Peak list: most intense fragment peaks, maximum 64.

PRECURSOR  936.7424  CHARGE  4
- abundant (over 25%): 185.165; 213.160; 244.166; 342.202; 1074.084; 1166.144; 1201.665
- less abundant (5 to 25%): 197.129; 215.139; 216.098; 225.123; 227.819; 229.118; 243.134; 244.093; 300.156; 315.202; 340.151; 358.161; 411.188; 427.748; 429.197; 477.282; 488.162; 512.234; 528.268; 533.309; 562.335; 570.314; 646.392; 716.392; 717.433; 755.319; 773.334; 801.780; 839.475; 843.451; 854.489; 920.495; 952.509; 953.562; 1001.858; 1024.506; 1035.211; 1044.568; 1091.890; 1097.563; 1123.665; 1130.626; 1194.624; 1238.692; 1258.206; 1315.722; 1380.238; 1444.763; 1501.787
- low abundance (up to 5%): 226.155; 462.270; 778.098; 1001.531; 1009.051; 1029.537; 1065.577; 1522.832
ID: VIELDATNEEDLAALPERLEGNIDGIVHAIAFAPK, 0.99
Matched intensity: 86% | Cleavages seen: 24 of 34 | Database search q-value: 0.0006 | Measured neutral mass: 3742.940 Da | Order taken from the database: V1-I2, L4-D5, P16-E20, G21-I23, G25-I26, P34-K35
Identified fragments: {"a2": 185.165, "b2": 213.160, "int(IE-CO)": 215.139, "int(TN)": 216.098, "int(IE-H2O)": 225.123, "y2-H2O": 226.155, "int(LD)": 229.118, "int(IE)": 243.134, "int(NE)": 244.093, "y2": 244.166, "int(LDA)": 300.156, "y3": 315.202, "int(ELD-H2O)": 340.151, "b3": 342.202, "int(ELD)": 358.161, "y8++": 427.748, "int(ELDA)": 429.197, "y4": 462.270, "y9++": 477.282, "int(NEED)": 488.162, "y5": 533.309, "y11++": 562.335, "b5": 570.314, "y6": 646.392, "y20+++": 716.392, "y7": 717.433, "y8": 854.489, "y26+++": 920.495, "y9": 953.562, "y28+++": 1001.531, "y28+++ iso1": 1001.858, "y29+++": 1035.211, "y20-NH3++": 1065.577, "y20++": 1074.084, "y11": 1123.665, "y21++": 1130.626, "y22++": 1166.144, "y23++": 1201.665, "y12": 1238.692, "y24++": 1258.206, "y25++": 1315.722, "y26++": 1380.238, "y27++": 1444.763, "y28++": 1501.787, "y15": 1522.832}

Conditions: The sample: material: bacterial colonies isolated from retail chicken meat; medium: selective agar, microaerobic, 37 °C; extract: whole-cell lysate, in-gel trypsin digest. The sample was digested using trypsin. Acquisition instrument: Orbitrap Exploris 240.